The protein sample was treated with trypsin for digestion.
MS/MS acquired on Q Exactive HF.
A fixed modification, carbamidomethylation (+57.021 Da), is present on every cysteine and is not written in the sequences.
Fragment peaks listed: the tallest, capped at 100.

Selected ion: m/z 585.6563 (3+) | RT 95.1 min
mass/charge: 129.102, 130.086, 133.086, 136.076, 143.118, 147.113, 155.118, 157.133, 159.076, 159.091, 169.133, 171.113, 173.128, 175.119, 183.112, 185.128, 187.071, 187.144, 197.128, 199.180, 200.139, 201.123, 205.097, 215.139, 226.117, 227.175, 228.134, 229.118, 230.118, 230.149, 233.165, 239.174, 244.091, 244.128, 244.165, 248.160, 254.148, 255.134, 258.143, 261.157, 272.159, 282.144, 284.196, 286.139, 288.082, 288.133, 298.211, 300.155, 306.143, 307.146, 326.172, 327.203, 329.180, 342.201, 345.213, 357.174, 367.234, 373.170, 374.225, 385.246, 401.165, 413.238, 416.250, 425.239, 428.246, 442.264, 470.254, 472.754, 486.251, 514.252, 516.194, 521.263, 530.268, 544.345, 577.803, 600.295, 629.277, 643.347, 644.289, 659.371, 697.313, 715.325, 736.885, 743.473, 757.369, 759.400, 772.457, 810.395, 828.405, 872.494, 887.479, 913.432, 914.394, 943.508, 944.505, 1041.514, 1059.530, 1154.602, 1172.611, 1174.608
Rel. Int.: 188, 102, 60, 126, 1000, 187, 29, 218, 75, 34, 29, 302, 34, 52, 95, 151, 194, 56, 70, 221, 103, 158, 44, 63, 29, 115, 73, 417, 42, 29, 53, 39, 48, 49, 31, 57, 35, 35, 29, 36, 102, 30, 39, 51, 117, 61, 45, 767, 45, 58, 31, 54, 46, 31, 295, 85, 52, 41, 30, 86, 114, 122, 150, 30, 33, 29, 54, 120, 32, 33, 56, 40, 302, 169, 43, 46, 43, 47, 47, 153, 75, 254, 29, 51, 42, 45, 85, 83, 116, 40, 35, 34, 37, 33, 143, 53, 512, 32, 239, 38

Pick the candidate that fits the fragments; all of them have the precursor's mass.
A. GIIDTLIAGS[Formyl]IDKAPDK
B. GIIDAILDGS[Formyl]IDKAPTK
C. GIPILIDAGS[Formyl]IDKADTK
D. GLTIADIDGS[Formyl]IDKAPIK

B: GIIDAILDGS[Formyl]IDKAPTK.

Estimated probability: 0.90
Matched peaks: a2 = 143.118, IDA internal = 300.155, y10 = 1059.530, ID internal = 229.118, b2 = 171.113, y10++ = 530.268, y3 = 345.213, y11 = 1172.611, II-CO internal = 199.180, AI-CO internal = 157.133, DA internal = 187.071, y1-H2O = 129.102, y1 = 147.113, y5 = 544.345, ID-CO internal = 201.123, y6 = 659.371, AI internal = 185.128, y4 = 416.250, y9 = 944.505, IIDA internal = 413.238, y9++ = 472.754, DGS[Formyl] internal = 288.082, II internal = 227.175, LDGS[Formyl] internal = 401.165, KA internal = 200.139, y1-NH3 = 130.086, y7 = 772.457, DA-CO internal = 159.076, y2 = 248.160, y3-H2O = 327.203, b5 = 470.254, y10-H2O = 1041.514, LDG internal = 286.139, DK internal = 244.128, y12++ = 643.347, AIL internal = 298.211, y11-H2O++ = 577.803, y10-H2O++ = 521.263, b3 = 284.196, y8 = 887.479, y11-H2O = 1154.602, IID internal = 342.201, a5 = 442.264, y2-H2O = 230.149